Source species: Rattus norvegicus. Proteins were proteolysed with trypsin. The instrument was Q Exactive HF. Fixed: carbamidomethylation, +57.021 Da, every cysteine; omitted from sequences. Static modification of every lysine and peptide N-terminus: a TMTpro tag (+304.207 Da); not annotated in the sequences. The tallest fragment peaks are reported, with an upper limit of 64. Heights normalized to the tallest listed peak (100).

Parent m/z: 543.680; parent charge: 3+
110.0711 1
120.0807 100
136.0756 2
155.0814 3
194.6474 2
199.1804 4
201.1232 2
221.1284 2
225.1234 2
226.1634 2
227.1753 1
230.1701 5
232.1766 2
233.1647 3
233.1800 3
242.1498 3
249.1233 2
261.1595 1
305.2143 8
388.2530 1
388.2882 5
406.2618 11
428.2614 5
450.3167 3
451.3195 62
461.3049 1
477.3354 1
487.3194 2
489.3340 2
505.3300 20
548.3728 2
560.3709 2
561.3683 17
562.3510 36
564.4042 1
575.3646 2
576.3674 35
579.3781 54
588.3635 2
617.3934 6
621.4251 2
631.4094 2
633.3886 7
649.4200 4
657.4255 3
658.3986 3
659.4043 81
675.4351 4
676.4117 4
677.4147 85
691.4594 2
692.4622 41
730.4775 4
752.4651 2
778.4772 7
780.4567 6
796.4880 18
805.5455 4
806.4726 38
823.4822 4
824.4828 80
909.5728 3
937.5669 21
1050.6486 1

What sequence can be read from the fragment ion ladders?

The precursor, m/z 543.680 with charge state 3+, has neutral mass 1628.018 Da.

y series, read from the C-terminus, starting from water plus a proton (19.018):
y1 451.3195: +432.3017 = K(+304.21)
y2 579.3781: +128.0586 = Q
y3 692.4622: +113.0841 = L/I
y4 805.5455: +113.0833 = L/I
Spacing between the final y ion and MH+: 823.48 = residues not identified by this step

b series, N-terminal end first, starting from the mass of a proton (1.007):
b1 406.2618: +405.2545 = T with the terminal +304.21
b2 505.3300: +99.0682 = V
b3 576.3674: +71.0374 = A
b4 677.4147: +101.0473 = T
b5 824.4828: +147.0681 = F
b6 937.5669: +113.0841 = L/I
b7 1050.6486: +113.0817 = L/I
Last b ion to MH+ minus water: 560.37 = maybe K(+304.21) + Q; order not shown

Peptide matched to the spectrum: TVATFILQK, computed mass 1628.016 Da. The ladders do not distinguish L from I.

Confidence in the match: near certain
Assigned peaks:
120.0807	imm(F)
199.1804	int(IL-CO)
221.1284	int(TF-CO)
226.1634	y1^2
227.1753	int(IL)
233.1647	int(FI-CO)
242.1498	int(LQ)
249.1233	int(TF)
261.1595	int(FI)
305.2143	intact tag
406.2618	b1
451.3195	y1
477.3354	a2
487.3194	b2-H2O
505.3300	b2
548.3728	a3
561.3683	y2-H2O
562.3510	y2-NH3
576.3674	b3
579.3781	y2
649.4200	a4
659.4043	b4-H2O
675.4351	y3-NH3
677.4147	b4
692.4622	y3
796.4880	a5
805.5455	y4
806.4726	b5-H2O
824.4828	b5
909.5728	a6
937.5669	b6
1050.6486	b7